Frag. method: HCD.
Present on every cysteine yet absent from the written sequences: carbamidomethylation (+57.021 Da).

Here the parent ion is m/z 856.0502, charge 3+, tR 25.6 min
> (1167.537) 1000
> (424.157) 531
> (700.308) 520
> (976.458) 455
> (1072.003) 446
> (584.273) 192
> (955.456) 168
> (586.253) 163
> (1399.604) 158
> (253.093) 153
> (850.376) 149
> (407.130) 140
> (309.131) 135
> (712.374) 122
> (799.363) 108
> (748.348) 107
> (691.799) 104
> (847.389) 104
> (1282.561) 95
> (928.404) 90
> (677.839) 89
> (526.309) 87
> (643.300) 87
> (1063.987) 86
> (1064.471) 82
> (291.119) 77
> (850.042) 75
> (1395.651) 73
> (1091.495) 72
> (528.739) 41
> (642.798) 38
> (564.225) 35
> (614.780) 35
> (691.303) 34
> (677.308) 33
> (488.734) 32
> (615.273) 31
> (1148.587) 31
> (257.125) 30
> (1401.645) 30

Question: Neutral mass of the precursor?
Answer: With 1.00728 as the proton mass, (m/z − 1.00728) × 3 = 2565.129 Da.

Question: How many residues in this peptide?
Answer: 23 residues in total.

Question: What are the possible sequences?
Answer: NGHDPGRGHQDLDPDNEGELRHT
Confidence: 99%
Other candidates: none close

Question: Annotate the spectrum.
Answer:
ion	m/z
y2	257.13
y4	526.31
y6	712.37
y8	955.46
y10	1167.54
y10++	584.27
y11	1282.56
y12	1395.65
y19++	1072.00
b3	309.13
b4	424.16
b10++	528.74
b11++	586.25
b12++	642.80
b13	1399.60
b13++	700.31
b3-H2O	291.12
b4-NH3	407.13
b13-H2O++	691.30
b13-NH3++	691.80
p-H2O+++	850.04
p-NH3+++	850.38
int HD	253.09

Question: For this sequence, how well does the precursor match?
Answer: Calculated m/z: 856.0520; error: -2.1 ppm.

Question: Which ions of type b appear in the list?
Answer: b3, b4, b10, b11, b12 and b13.

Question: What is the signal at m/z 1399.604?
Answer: At m/z 1399.604: b13, corresponding to the first 13 residues (NGHDPGRGHQDLD), charge 1+.

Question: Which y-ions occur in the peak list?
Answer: y2, y4, y6, y8, y10, y11, y12 and y19.